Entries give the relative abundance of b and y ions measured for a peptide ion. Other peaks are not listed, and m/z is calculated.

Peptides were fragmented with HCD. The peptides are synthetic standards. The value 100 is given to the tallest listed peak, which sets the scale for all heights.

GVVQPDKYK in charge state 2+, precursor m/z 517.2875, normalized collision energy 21
147.113 | 9 y1+
157.097 | 13 b2+
256.166 | 30 b3+
310.176 | 3 y2+
384.224 | 17 b4+
389.708 | 8 y6++
438.271 | 15 y3+
439.243 | 76 y7++
488.777 | 3 y8++
596.304 | 10 b6+
650.351 | 100 y5+
724.399 | 2 b7+
778.409 | 35 y6+
877.478 | 25 y7+
887.462 | 13 b8+

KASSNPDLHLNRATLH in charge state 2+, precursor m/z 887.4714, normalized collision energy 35
156.077 | 100 y1+
200.139 | 6 b2+
269.161 | 18 y2+
287.171 | 9 b3+
370.208 | 5 y3+
374.203 | 8 b4+
407.209 | 2 b8++
441.246 | 5 y4+
481.270 | 4 y8++
488.246 | 17 b5+
537.812 | 6 y9++
585.299 | 12 b6+
597.347 | 6 y5+
643.852 | 19 y11++
667.352 | 4 b12++
700.326 | 18 b7+
700.873 | 5 y12++
702.871 | 2 b13++
711.390 | 23 y6+
744.389 | 11 y13++
753.395 | 13 b14++
787.905 | 19 y14++
809.937 | 19 b15++
813.410 | 8 b8+
824.474 | 42 y7+
950.469 | 9 b9+
961.533 | 42 y8+
1063.553 | 4 b10+
1074.617 | 41 y9+
1177.596 | 3 b11+
1189.644 | 8 y10+
1286.696 | 49 y11+
1333.697 | 2 b12+
1400.739 | 4 y12+
1487.771 | 3 y13+

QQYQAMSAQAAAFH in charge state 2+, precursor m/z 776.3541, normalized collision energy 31
156.077 | 100 y1+
257.124 | 17 b2+
303.145 | 29 y2+
374.182 | 17 y3+
420.188 | 19 b3+
445.219 | 12 y4+
516.257 | 16 y5+
644.315 | 6 y6+
715.352 | 13 y7+
802.384 | 22 y8+
933.425 | 22 y9+
1004.462 | 23 y10+
1132.520 | 9 y11+
1295.584 | 15 y12+

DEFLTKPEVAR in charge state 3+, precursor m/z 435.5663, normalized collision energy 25
175.119 | 2 y1+
245.077 | 50 b2+
246.156 | 1 y2+
286.164 | 10 y5++
345.224 | 4 y3+
350.211 | 16 y6++
392.145 | 8 b3+
400.735 | 31 y7++
457.277 | 48 y8++
474.267 | 3 y4+
530.811 | 100 y9++
571.320 | 84 y5+
595.332 | 1 y10++
699.415 | 8 y6+
800.462 | 16 y7+

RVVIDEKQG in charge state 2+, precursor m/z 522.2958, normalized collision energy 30
204.098 | 43 y2+
256.177 | 3 b2+
332.193 | 11 y3+
355.245 | 8 b3+
420.751 | 3 b7++
461.235 | 14 y4+
468.329 | 14 b4+
484.780 | 56 b8++
583.356 | 61 b5+
712.399 | 47 b6+
840.494 | 100 b7+

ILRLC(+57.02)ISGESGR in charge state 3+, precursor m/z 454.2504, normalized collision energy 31
175.119 | 6 y1+
227.175 | 4 b2+
232.140 | 4 y2+
296.638 | 2 y6++
319.172 | 32 y3+
328.699 | 12 b5++
383.277 | 9 b3+
428.757 | 4 b7++
448.215 | 14 y4+
496.361 | 6 b4+
505.237 | 72 y5+
567.788 | 29 y10++
592.269 | 100 y6+
624.330 | 60 y11++
656.391 | 64 b5+
705.353 | 9 y7+
769.475 | 12 b6+
856.507 | 3 b7+
865.383 | 2 y8+
913.529 | 3 b8+
978.467 | 2 y9+

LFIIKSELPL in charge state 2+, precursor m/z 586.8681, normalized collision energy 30
229.155 | 100 y2+
261.160 | 37 b2+
342.239 | 3 y3+
374.244 | 16 b3+
487.328 | 3 b4+
615.423 | 1 b5+
686.408 | 8 y6+
702.455 | 2 b6+
799.492 | 13 y7+
831.497 | 14 b7+
912.576 | 17 y8+
944.582 | 20 b8+
1059.645 | 2 y9+

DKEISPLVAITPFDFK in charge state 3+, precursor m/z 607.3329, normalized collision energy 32
147.113 | 14 y1+
244.129 | 5 b2+
294.181 | 29 y2+
327.168 | 8 y5++
335.674 | 39 b6++
392.216 | 8 b7++
409.208 | 12 y3+
441.750 | 20 b8++
477.269 | 5 b9++
486.256 | 8 b4+
556.277 | 17 y4+
573.288 | 17 b5+
653.329 | 100 y5+
670.341 | 6 b6+
754.377 | 58 y6+
783.425 | 69 b7+
867.461 | 28 y7+
882.493 | 21 b8+
938.498 | 48 y8+
953.530 | 24 b9+
1037.567 | 14 y9+
1066.614 | 4 b10+

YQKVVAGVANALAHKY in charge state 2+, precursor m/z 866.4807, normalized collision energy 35
182.081 | 1 y1+
292.129 | 100 b2+
310.176 | 32 y2+
420.224 | 21 b3+
447.235 | 52 y3+
518.272 | 26 y4+
519.293 | 85 b4+
551.306 | 2 b11++
557.804 | 1 y11++
607.338 | 2 y12++
618.361 | 18 b5+
631.356 | 10 y5+
689.398 | 11 b6+
702.393 | 9 y6+
720.920 | 8 y14++
746.420 | 3 b7+
775.944 | 2 b15++
816.436 | 8 y7+
845.488 | 4 b8+
887.473 | 16 y8+
916.525 | 2 b9+
986.542 | 5 y9+
1043.563 | 34 y10+
1114.600 | 42 y11+
1213.669 | 45 y12+
1214.689 | 15 b12+
1312.737 | 24 y13+
1440.832 | 10 y14+

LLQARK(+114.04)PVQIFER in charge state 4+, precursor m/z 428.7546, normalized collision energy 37
175.119 | 57 y1+
226.119 | 6 y3++
227.175 | 13 b2+
282.661 | 1 y4++
304.162 | 29 y2+
355.234 | 8 b3+
396.224 | 2 y6++
412.759 | 2 b6++
426.271 | 1 b4+
444.751 | 2 y7++
451.230 | 100 y3+
461.285 | 1 b7++
470.286 | 4 b11+++
564.314 | 61 y4+
565.819 | 1 y8++
582.372 | 5 b5+
643.870 | 3 y9++
679.389 | 19 y10++
692.373 | 30 y5+
743.418 | 10 y11++
791.441 | 5 y6+
824.510 | 3 b6+
888.494 | 7 y7+
1020.631 | 1 b8+
1130.632 | 1 y8+

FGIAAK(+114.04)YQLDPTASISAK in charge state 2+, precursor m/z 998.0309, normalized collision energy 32
147.113 | 8 y1+
205.097 | 6 b2+
218.150 | 9 y2+
305.182 | 27 y3+
318.181 | 22 b3+
389.218 | 12 b4+
418.266 | 9 y4+
460.255 | 6 b5+
505.298 | 23 y5+
576.335 | 10 y6+
702.393 | 22 b6+
768.407 | 3 y13++
774.436 | 100 y8+
789.402 | 5 b14++
839.444 | 3 y15++
865.457 | 10 b7+
889.463 | 30 y9+
993.515 | 7 b8+
1002.547 | 27 y10+
1106.599 | 3 b9+
1130.605 | 23 y11+
1221.626 | 5 b10+
1293.668 | 45 y12+
1535.806 | 10 y13+
1606.844 | 7 y14+

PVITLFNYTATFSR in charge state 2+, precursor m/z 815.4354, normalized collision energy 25
175.119 | 3 y1+
197.128 | 68 b2+
262.151 | 5 y2+
310.213 | 46 b3+
409.219 | 7 y3+
411.260 | 33 b4+
510.267 | 11 y4+
524.344 | 22 b5+
581.304 | 12 y5+
610.309 | 2 y10++
660.833 | 3 y11++
671.413 | 13 b6+
682.352 | 23 y6+
717.375 | 11 y12++
785.456 | 6 b7+
845.415 | 25 y7+
948.519 | 5 b8+
959.458 | 48 y8+
1049.567 | 3 b9+
1106.526 | 100 y9+
1120.604 | 2 b10+
1219.611 | 38 y10+
1221.651 | 2 b11+
1320.658 | 66 y11+
1433.742 | 41 y12+
1532.811 | 3 y13+